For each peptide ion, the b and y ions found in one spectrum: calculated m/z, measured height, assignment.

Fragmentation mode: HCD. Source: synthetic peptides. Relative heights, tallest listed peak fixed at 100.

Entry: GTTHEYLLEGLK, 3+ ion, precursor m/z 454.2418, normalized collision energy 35
147.113 / 88 (y1), 159.076 / 27 (b2)
159.113 / 5 (y3(2+)), 260.197 / 21 (y2)
280.176 / 6 (y5(2+)), 317.218 / 70 (y3)
397.183 / 6 (b4), 446.261 / 82 (y4)
526.226 / 36 (b5), 559.345 / 100 (y5)
601.824 / 16 (y10(2+)), 672.429 / 14 (y6)
689.289 / 47 (b6), 802.373 / 22 (b7)
835.492 / 15 (y7), 964.535 / 14 (y8)

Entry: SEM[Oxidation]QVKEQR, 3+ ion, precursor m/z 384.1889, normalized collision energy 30
175.119 / 36 (y1), 217.082 / 31 (b2)
280.661 / 23 (y4(2+)), 303.178 / 73 (y2)
330.195 / 17 (y5(2+)), 394.225 / 17 (y6(2+))
432.220 / 82 (y3), 467.742 / 93 (y7(2+))
532.264 / 24 (y8(2+)), 560.315 / 100 (y4)
659.383 / 71 (y5), 787.442 / 25 (y6)

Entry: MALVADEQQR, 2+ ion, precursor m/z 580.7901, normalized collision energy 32
175.119 / 6 (y1), 203.085 / 57 (b2)
303.178 / 3 (y2), 316.169 / 42 (b3)
415.237 / 2 (b4), 423.209 / 1 (y7(2+))
431.236 / 8 (y3), 515.270 / 1 (y9(2+))
560.279 / 24 (y4), 675.306 / 28 (y5)
746.343 / 100 (y6), 845.411 / 59 (y7)
958.495 / 36 (y8), 1029.532 / 10 (y9)

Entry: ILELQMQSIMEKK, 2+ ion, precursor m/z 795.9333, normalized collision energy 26
147.113 / 26 (y1), 227.175 / 91 (b2)
275.208 / 25 (y2), 356.218 / 80 (b3)
535.291 / 20 (y4), 618.328 / 63 (y10(2+))
682.849 / 100 (y11(2+)), 735.407 / 22 (y6)
739.391 / 63 (y12(2+)), 863.466 / 47 (y7)
994.506 / 80 (y8), 1122.565 / 60 (y9)
1235.649 / 43 (y10), 1364.691 / 52 (y11)

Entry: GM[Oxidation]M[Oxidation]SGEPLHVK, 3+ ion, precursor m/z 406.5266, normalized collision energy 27
147.113 / 21 (y1), 192.124 / 4 (y3(2+))
205.064 / 31 (b2), 246.181 / 9 (y2)
297.192 / 81 (y5(2+)), 352.100 / 7 (b3)
383.240 / 26 (y3), 433.740 / 15 (y8(2+))
496.153 / 11 (b5), 496.324 / 12 (y4)
507.258 / 42 (y9(2+)), 593.377 / 100 (y5)
625.196 / 8 (b6), 779.441 / 9 (y7)
866.473 / 5 (y8)

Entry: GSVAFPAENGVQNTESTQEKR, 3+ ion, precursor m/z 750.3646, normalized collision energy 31
145.061 / 2 (b2), 175.119 / 11 (y1)
244.129 / 23 (b3), 303.214 / 11 (y2)
315.166 / 26 (b4), 374.701 / 1 (y6(2+))
432.257 / 4 (y3), 439.222 / 1 (y7(2+))
462.235 / 4 (b5), 489.746 / 1 (y8(2+))
546.768 / 1 (y9(2+)), 560.315 / 3 (y4)
610.797 / 2 (y10(2+)), 660.331 / 1 (y11(2+))
661.363 / 5 (y5), 688.842 / 6 (y12(2+))
745.863 / 9 (y13(2+)), 748.395 / 14 (y6)
810.385 / 11 (y14(2+)), 845.903 / 9 (y15(2+))
877.437 / 15 (y7), 894.430 / 100 (y16(2+))
967.964 / 20 (y17(2+)), 978.485 / 11 (y8)
1003.482 / 6 (y18(2+)), 1092.528 / 18 (y9)
1220.587 / 25 (y10), 1319.655 / 5 (y11)
1376.676 / 11 (y12), 1490.719 / 5 (y13)
1619.762 / 2 (y14), 1690.799 / 2 (y15)

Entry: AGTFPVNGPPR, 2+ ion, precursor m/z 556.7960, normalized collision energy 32
129.066 / 1 (b2), 175.119 / 2 (y1)
230.114 / 15 (b3), 272.172 / 1 (y2)
368.709 / 24 (y7(2+)), 377.182 / 1 (b4)
426.246 / 8 (y4), 442.243 / 10 (y8(2+))
474.235 / 1 (b5), 540.289 / 17 (y5)
573.303 / 1 (b6), 639.357 / 9 (y6)
736.410 / 100 (y7), 883.478 / 8 (y8)
984.526 / 1 (y9), 1041.548 / 1 (y10)

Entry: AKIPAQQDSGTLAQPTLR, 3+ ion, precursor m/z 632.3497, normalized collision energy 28
175.119 / 5 (y1), 200.139 / 20 (b2)
243.655 / 13 (y4(2+)), 288.203 / 2 (y2)
307.685 / 2 (y5(2+)), 313.223 / 16 (b3)
343.203 / 1 (y6(2+)), 389.251 / 4 (y3)
399.745 / 2 (y7(2+)), 410.276 / 1 (b4)
426.732 / 1 (b8(2+)), 450.269 / 1 (y8(2+))
470.248 / 2 (b9(2+)), 481.313 / 1 (b5)
486.303 / 100 (y4), 498.759 / 1 (b10(2+))
549.283 / 9 (b11(2+)), 605.825 / 9 (b12(2+))
609.372 / 4 (b6), 614.362 / 43 (y5)
641.344 / 9 (b13(2+)), 643.839 / 1 (y12(2+))
685.399 / 71 (y6), 705.373 / 4 (b14(2+))
737.430 / 2 (b7), 791.913 / 13 (y15(2+))
798.483 / 21 (y7), 848.455 / 6 (y16(2+))
852.457 / 4 (b8), 899.531 / 4 (y8)
939.489 / 3 (b9), 956.552 / 7 (y9)
996.511 / 6 (b10), 1043.584 / 5 (y10)
1097.559 / 22 (b11), 1158.611 / 4 (y11)
1210.643 / 6 (b12), 1281.680 / 5 (b13)
1286.670 / 1 (y12), 1409.738 / 1 (b14)

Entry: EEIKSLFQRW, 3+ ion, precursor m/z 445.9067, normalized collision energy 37
205.097 / 6 (y1), 259.092 / 4 (b2)
318.666 / 3 (y4(2+)), 361.198 / 23 (y2)
482.772 / 7 (y7(2+)), 489.257 / 100 (y3)
587.304 / 2 (b5), 636.325 / 83 (y4)
749.409 / 15 (y5), 836.441 / 49 (y6)
964.536 / 7 (y7)

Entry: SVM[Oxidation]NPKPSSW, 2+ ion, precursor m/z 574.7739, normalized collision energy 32
187.108 / 39 (b2), 205.097 / 52 (y1)
292.129 / 38 (y2), 334.143 / 31 (b3)
379.161 / 5 (y3), 448.186 / 10 (b4)
476.214 / 82 (y4), 481.724 / 11 (y8(2+))
604.309 / 29 (y5), 701.362 / 100 (y6)
815.405 / 40 (y7), 857.419 / 7 (b8)
944.451 / 15 (b9), 962.440 / 41 (y8)

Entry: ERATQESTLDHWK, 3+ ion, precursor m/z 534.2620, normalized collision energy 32
147.113 / 38 (y1), 235.629 / 5 (y3(2+))
286.151 / 9 (b2), 293.651 / 11 (b5(2+))
333.192 / 44 (y2), 349.685 / 11 (y5(2+))
358.172 / 16 (b6(2+)), 400.208 / 23 (y6(2+))
443.725 / 39 (y7(2+)), 458.236 / 38 (b4)
470.251 / 31 (y3), 585.278 / 64 (y4)
586.294 / 100 (b5), 634.797 / 16 (b11(2+))
658.318 / 10 (y11(2+)), 698.362 / 55 (y5)
715.337 / 61 (b6), 799.410 / 56 (y6)
802.369 / 14 (b7), 886.442 / 56 (y7)
903.417 / 13 (b8), 1015.484 / 11 (y8)
1016.501 / 11 (b9)

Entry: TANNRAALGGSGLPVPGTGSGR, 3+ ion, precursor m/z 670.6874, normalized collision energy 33
173.092 / 4 (b2), 175.119 / 4 (y1)
316.162 / 36 (y7(2+)), 376.194 / 3 (y4)
406.722 / 2 (b8(2+)), 414.222 / 3 (y9(2+))
435.233 / 1 (b9(2+)), 463.744 / 1 (b10(2+))
477.242 / 4 (y5), 507.260 / 2 (b11(2+))
534.263 / 8 (y6), 535.771 / 5 (b12(2+))
557.279 / 3 (b5), 592.313 / 3 (b13(2+))
628.316 / 2 (b6), 631.316 / 78 (y7)
640.839 / 2 (b14(2+)), 699.353 / 6 (b7)
730.384 / 5 (y8), 812.437 / 7 (b8)
827.437 / 100 (y9), 869.459 / 4 (b9)
926.480 / 5 (b10), 1013.512 / 2 (b11)
1070.534 / 31 (b12), 1183.618 / 20 (b13)
1379.739 / 3 (b15)